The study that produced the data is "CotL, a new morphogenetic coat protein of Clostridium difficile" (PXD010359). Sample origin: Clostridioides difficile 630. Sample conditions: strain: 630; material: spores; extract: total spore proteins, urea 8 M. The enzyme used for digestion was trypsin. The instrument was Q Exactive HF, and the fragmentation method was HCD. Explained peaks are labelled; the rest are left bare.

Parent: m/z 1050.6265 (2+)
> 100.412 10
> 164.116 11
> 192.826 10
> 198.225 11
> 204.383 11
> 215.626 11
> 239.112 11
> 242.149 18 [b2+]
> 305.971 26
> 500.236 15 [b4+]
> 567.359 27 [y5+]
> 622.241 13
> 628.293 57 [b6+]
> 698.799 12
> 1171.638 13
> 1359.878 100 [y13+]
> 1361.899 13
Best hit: [+57.0215]-AIEEAGIPTIIIAALPPVVR
How sure: 0.35
Could also be: none
Observed mass: 2099.238 Da